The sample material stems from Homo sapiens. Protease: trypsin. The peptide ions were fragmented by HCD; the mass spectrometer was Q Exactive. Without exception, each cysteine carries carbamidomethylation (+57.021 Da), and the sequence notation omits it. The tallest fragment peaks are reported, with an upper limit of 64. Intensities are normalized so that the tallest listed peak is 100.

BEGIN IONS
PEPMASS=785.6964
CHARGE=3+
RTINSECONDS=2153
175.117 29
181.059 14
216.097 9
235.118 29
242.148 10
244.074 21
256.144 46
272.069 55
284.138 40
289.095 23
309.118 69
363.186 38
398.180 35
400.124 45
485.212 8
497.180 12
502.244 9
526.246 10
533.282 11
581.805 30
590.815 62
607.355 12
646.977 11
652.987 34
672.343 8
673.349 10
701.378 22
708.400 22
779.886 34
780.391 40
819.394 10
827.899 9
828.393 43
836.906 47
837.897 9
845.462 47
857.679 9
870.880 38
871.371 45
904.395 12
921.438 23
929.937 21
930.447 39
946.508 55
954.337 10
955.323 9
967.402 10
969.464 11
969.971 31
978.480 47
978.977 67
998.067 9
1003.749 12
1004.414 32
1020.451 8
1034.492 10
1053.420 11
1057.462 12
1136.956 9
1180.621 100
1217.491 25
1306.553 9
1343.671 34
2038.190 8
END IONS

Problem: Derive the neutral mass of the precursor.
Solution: Evaluating 3 × (m/z − 1.00728) gives 2354.067 Da.

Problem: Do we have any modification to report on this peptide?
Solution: Yes, report cyclisation to pyroglutamate on the N-terminus.

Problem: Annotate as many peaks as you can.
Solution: y1 +R = 175.12; y5 = 607.36; y6 +T = 708.40; y7 +H = 845.46; y8 +T = 946.51; y10 +PH = 1180.62; y10++ = 590.82; y11 +Y = 1343.67; y11++ = 672.34; y13++ +SQ = 779.89; y14++ +N = 836.91; y15++ +W = 929.94; y16++ +P = 978.48; b2 +[Gln->pyro-Glu]-QC = 272.07; b3 +Q = 400.12; b4 +P = 497.18; y9-H2O++ = 533.28; y10-H2O++ = 581.81; y14-H2O++ = 827.90; y14-NH3++ = 828.39; y15-NH3++ = 921.44; y16-H2O++ = 969.46; y16-NH3++ = 969.97; a2 = 244.07; int. SQ = 216.10; int. PH = 235.12; int. PW-CO = 256.14; int. PW = 284.14; int. CQ = 289.10; int. PWN = 398.18; int. PWNS = 485.21; y13++ isotope = 780.39; y15++ isotope = 930.45; y16++ isotope = 978.98

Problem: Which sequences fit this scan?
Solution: [Gln->pyro-Glu]-QCQPWNSQYPHTHTFTALR, 99%

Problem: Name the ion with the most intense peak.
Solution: The ion y10 gives the peak at m/z 1180.621; it corresponds to the last 10 residues (PHTHTFTALR), charge 1+.

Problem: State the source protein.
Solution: Inactive tyrosine-protein kinase transmembrane receptor ROR1 (ROR1, Q01973), residues 333 to 351.